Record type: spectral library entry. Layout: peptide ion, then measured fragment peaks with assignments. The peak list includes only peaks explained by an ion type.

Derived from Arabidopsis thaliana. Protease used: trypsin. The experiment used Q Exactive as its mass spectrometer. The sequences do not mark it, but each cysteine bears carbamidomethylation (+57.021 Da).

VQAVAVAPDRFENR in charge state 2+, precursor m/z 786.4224
171.115 9 int AV
175.120 49 y1
211.108 10 b2-NH3
228.136 68 b2
289.164 100 y2
299.173 85 b3
341.221 11 int AVAV
370.211 15 int QAVA
398.242 18 b4
469.279 18 b5
565.280 10 y4
721.378 47 y5
777.913 46 precursor-NH3++
916.432 40 y7-NH3
987.464 46 y8-NH3
1086.538 37 y9-NH3
1157.569 46 y10-NH3
1283.683 59 b12
1327.673 32 y12-NH3
1397.729 11 b13
Estimated probability: 0.99

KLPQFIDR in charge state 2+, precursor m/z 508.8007
120.082 9 F immonium
158.093 2 y1-NH3
175.120 23 y1
198.124 4 int PQ-CO
201.124 4 int ID-CO
214.193 1 a2
224.177 6 b2-H2O
225.159 2 b2-NH3
226.120 14 int PQ
229.120 1 int ID
242.187 6 b2
273.121 2 y2-NH3
290.146 2 y2
373.187 6 int PQF
379.697 7 y6-NH3++
388.210 33 y6++
403.233 4 y3
444.753 1 y7++
486.277 2 int LPQF
533.274 1 y4-NH3
550.301 27 y4
601.301 2 int PQFID
660.353 2 y5-H2O
661.336 6 y5-NH3
678.361 15 y5
757.407 2 y6-H2O
758.386 4 y6-NH3
775.414 100 y6
888.500 9 y7
Estimated probability: 0.99

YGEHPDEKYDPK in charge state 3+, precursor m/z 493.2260
129.103 77 y1-H2O
130.087 27 y1-NH3
136.076 74 Y immonium
147.114 57 y1
226.156 20 y2-H2O
244.167 100 y2
306.121 3 int GEH-H2O
324.132 8 int GEH
342.132 3 int PDE
350.139 6 b3
407.198 31 int KYD
459.203 13 a4
470.226 3 int PDEK
487.195 13 b4
617.762 4 b10++
633.337 6 y5-NH3
649.297 17 y11-NH3++
699.280 8 b6
748.319 21 int PDEKYD
762.381 29 y6-NH3
828.323 7 b7
991.489 3 y8
Estimated probability: 0.98

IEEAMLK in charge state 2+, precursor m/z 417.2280
129.103 100 y1-H2O
130.088 39 y1-NH3
147.113 67 y1
215.141 60 a2
243.136 36 b2
260.198 42 y2
312.123 8 int EEA-H2O
330.134 37 int EEA
332.131 24 int EAM
391.243 9 y3
462.278 10 y4
573.312 11 y5-H2O
591.322 29 y5
702.353 22 y6-H2O
720.365 60 y6
Estimated probability: 0.99

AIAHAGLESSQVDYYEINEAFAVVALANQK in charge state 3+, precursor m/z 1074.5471
120.082 46 F immonium
129.103 38 y1-H2O
136.077 99 Y immonium
147.114 30 y1
200.141 22 int QV-CO
216.099 18 int SQ
228.136 25 int QV
244.095 44 int NE
252.136 23 b6-H2O++
293.114 36 int YE
315.132 32 int NEA
343.163 27 int QVD
357.178 23 int EIN
372.191 24 y3-NH3
389.216 85 y3
460.253 87 y4
464.263 18 b5
573.340 73 y5
634.367 25 b7
640.324 34 b13++
644.380 88 y6
743.447 100 y7
763.409 34 b8
842.511 60 y8
850.448 34 b9
867.904 18 b16++
913.551 84 y9
1045.993 17 b19++
1060.623 80 y10
1065.540 41 b11
1131.664 59 y11
1164.603 51 b12
1260.691 21 y12
1279.634 77 b13
1374.744 57 y13
1442.706 50 b14
1605.759 24 b15
1734.794 34 b16
1847.874 21 b17
Estimated probability: 0.99